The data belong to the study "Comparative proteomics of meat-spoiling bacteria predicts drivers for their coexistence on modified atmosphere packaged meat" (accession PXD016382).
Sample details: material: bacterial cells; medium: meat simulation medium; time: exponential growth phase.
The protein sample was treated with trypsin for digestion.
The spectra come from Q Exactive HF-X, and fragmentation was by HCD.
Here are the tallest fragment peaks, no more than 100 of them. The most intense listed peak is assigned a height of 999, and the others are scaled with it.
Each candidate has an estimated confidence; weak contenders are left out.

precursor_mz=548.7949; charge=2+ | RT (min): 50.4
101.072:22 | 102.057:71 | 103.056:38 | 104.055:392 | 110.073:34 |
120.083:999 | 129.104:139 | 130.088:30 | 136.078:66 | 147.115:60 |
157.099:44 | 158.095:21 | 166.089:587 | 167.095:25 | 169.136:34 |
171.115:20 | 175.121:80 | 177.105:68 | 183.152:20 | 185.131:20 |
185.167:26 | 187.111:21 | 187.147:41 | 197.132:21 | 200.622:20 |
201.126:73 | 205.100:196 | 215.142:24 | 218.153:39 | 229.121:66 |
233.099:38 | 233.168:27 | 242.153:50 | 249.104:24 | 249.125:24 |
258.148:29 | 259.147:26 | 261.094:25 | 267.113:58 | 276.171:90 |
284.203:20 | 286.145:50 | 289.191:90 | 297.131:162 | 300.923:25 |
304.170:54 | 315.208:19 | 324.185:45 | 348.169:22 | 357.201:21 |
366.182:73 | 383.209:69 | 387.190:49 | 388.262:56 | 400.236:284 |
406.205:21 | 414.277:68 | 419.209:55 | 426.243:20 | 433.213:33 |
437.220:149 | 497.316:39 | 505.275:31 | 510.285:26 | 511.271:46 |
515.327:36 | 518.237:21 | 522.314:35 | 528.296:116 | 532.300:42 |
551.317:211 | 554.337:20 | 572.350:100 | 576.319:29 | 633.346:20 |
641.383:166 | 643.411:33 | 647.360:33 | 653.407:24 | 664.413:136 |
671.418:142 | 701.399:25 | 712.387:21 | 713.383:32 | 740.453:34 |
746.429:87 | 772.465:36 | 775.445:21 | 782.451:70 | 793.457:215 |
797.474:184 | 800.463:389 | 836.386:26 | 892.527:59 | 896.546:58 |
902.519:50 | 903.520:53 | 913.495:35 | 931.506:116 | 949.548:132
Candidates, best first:
- KSVVTGVEMF: 0.99
Modifications: none
Formula: C49H81N11O15S
Calculated mass: 1095.5634 Da
Mass error: +10.8 ppm
Share of listed intensity explained: 43%
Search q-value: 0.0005
From protein: Elongation factor Tu (tuf, A0A1D2KGU1)
Protein positions: 253-262
Taxon: Brochothrix thermosphacta
Specificity: one end was not made by the enzyme
Ions assigned: 166.089 -> y1, 297.131 -> y2, 315.208 -> b3, 414.277 -> b4, 515.327 -> b5, 572.350 -> b6, 671.418 -> b7, 800.463 -> b8, 931.506 -> b9, 497.316 -> b5-H2O, 554.337 -> b6-H2O, 653.407 -> b7-H2O, 782.451 -> b8-H2O, 913.495 -> b9-H2O, 772.465 -> a8, 258.148 -> VTG internal, 286.145 -> GVE internal, 387.190 -> TGVE internal, 102.057 -> immonium E, 104.055 -> immonium M, 120.083 -> immonium F